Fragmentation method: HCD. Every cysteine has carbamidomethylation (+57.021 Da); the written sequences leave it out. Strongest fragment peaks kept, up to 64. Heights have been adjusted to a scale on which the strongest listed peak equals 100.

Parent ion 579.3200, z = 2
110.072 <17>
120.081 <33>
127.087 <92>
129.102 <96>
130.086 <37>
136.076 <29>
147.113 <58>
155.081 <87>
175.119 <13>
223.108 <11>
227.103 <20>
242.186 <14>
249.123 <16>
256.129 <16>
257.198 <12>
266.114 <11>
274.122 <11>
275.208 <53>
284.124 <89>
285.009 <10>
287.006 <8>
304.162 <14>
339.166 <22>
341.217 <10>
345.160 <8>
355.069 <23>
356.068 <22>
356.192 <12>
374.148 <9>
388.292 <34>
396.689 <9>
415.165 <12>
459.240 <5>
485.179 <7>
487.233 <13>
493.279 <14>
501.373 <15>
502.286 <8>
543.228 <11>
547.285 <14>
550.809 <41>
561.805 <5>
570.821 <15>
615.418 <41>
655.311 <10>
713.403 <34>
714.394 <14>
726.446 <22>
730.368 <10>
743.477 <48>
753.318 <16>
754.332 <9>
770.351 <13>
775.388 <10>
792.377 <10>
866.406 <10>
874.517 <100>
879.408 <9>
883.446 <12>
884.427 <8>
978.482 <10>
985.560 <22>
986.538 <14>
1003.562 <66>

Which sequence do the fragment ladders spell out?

The precursor ion (m/z 579.3200, charge 2+) has a neutral mass of 1156.625 Da.

The y ladder begins at 19.018 (water plus a proton) and is read from the C-terminus:
y1 147.113: +128.095 = K
y2 275.208: +128.095 = K
y3 388.292: +113.084 = L/I
y4 501.373: +113.081 = L/I
y5 615.418: +114.045 = N
y6 743.477: +128.059 = Q
y7 874.517: +131.040 = M
y8 1003.562: +129.045 = E
Last y -> MH+ (whole peptide): 154.07 = possibly G + P (order not shown)

Start at 1.007 (a proton) and follow the b series from the N-terminus:
b2 155.081: +154.074 = possibly G + P (order not shown)
b3 284.124: +129.043 = E
b4 415.165: +131.041 = M
b5 543.228: +128.063 = Q
b7 770.351: +227.123 = possibly A + R, or L/I + N, or Q + V (order not shown)
From the last b ion up to MH+ less water: 369.27 = unidentified residues

Together the steps give [gap 154.074]EMQNLLKK, with each open stretch written as its mass. Leu and Ile weigh the same, so both are written L.

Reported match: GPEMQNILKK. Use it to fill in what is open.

GP weighs 154.074, for the gap of 154.074.
Peptide mass: 1156.627 Da (calculated).

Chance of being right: 99%
Peaks accounted for:
- y7, 874.517
- y1-H2O, 129.102
- a2, 127.087
- b3, 284.124
- b2, 155.081
- y8, 1003.562
- y1, 147.113
- y2, 275.208
- y6, 743.477
- y5, 615.418
- y9^2, 550.809
- y1-NH3, 130.086
- y3, 388.292
- y8-H2O, 985.560
- y6-NH3, 726.446
- internal PE, 227.103
- a3, 256.129
- b7-NH3, 753.318
- y4, 501.373
- y8-H2O^2, 493.279
- internal LK, 242.186
- y8-NH3, 986.538
- b7, 770.351
- internal MQNI, 487.233
- b4, 415.165
- internal QNI, 356.192
- y2-H2O, 257.198
- b3-H2O, 266.114
- b5, 543.228
- b8-NH3, 866.406
- internal NIL, 341.217
- internal MQN, 374.148
- y8^2, 502.286